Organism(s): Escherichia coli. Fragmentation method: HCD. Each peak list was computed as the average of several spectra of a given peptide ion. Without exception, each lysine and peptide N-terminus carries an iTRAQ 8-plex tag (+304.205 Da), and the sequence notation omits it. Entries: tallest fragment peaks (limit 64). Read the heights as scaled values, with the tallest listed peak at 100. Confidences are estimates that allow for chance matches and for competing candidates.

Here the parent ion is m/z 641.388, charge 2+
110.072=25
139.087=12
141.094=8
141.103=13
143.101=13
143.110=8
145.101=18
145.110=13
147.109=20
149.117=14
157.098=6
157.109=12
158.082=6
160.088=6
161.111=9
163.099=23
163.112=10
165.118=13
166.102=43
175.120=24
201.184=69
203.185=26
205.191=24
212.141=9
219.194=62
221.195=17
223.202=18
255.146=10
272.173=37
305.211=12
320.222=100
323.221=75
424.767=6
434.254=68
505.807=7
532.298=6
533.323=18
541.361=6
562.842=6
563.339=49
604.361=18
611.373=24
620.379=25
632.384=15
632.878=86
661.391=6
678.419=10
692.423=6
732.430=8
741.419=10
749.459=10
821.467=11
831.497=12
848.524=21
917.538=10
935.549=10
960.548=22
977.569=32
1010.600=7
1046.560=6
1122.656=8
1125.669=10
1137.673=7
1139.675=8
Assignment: EVAHLRPR
Assignment confidence: 99%
Chemical formula: C49[13C]7H96N19[15N]O14
Calculated monoisotopic mass: 1280.7620 Da
Share of listed intensity explained: 33%
Backbone bonds with an ion: 6 of 7
Peak assignments: y1 (175.120), y2 (272.173), y4 (541.361), y5 (678.419), y6 (749.459), y7 (848.524), y7 2+ (424.767), b1 (434.254), b2 (533.323), b3 (604.361), b4 (741.419), b6 (1010.600), b6 2+ (505.807), y1-H2O (157.109), y2-NH3 (255.146), y5-NH3 (661.391), y6-NH3 (732.430), y7-NH3 (831.497), parent-H2O 2+ (632.384), parent-NH3 2+ (632.878), imm. H (110.072), whole tag (305.211)